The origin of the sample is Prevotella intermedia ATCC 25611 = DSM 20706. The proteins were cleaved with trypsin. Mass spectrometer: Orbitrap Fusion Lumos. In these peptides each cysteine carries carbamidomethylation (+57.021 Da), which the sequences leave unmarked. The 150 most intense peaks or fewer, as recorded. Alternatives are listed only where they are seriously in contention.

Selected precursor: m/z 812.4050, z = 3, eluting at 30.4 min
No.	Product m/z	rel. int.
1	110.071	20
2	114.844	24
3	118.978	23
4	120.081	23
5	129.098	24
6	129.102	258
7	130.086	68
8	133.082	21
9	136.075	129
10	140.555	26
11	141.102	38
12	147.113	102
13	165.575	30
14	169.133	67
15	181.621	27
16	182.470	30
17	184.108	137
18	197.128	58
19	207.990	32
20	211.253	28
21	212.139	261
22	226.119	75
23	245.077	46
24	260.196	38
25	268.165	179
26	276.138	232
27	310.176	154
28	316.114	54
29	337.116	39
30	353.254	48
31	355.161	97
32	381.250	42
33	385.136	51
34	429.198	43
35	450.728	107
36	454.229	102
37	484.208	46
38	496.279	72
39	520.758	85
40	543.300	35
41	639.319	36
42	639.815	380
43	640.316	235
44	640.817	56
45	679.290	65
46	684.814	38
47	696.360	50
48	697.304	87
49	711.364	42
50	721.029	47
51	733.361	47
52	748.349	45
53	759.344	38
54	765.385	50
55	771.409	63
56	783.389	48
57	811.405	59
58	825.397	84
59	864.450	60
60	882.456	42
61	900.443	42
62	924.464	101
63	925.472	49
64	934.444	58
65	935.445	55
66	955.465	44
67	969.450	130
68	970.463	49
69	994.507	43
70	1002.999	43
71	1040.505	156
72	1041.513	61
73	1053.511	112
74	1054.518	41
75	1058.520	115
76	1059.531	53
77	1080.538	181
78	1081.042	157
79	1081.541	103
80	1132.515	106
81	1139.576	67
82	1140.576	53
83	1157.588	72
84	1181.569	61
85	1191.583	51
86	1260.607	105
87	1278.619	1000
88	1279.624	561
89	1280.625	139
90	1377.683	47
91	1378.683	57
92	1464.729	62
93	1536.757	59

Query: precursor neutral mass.
2434.193 Da, calculated as (m/z − 1.00728) × 3.

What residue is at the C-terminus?
That is lysine (K).

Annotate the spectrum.
129.102  y1-H2O+
130.086  y1-NH3+
136.075  Imm-Y
147.113  y1+
169.133  int PV-CO
197.128  int PV
212.139  b2-CH4SO+
226.119  int PQ
245.077  int DE
268.165  int PVA
276.138  b2+
310.176  y2+
316.114  int DEA
355.161  int PQE
381.250  int PVAL
429.198  int ALDE
450.728  b8++
454.229  y7-NH3++
496.279  int PVALD
520.758  b10-H2O++
543.300  b5+
639.815  y10++
640.316  y10++ M+1
640.817  y10++ M+2
679.290  y5-H2O+
697.304  y5+
711.364  int PQEVKE
771.409  b7+
825.397  y6+
900.443  b8+
924.464  y7+
925.472  y7+ M+1
1040.505  b10-H2O+
1041.513  b10-H2O+ M+1
1053.511  y8+
1054.518  y8+ M+1
1058.520  b10+
1059.531  b10+ M+1
1080.538  y19++
1081.042  y19++ M+1
1081.541  y19++ M+2
1139.576  b11-H2O+
1140.576  b11-H2O+ M+1
1157.588  b11+
1181.569  y9+
1260.607  y10-H2O+
1278.619  y10+
1279.624  y10+ M+1
1280.625  y10+ M+2
1377.683  y11+
1378.683  y11+ M+1
1464.729  y12+

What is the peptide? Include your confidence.
M[+15.9949]KPVALDEASVPQEVKEEEYK - 0.99

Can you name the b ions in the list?
b2, b5, b7, b8, b10 and b11.

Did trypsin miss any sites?
The count is 1, after K16.

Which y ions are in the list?
y1, y2, y5, y6, y7, y8, y9, y10, y11, y12 and y19.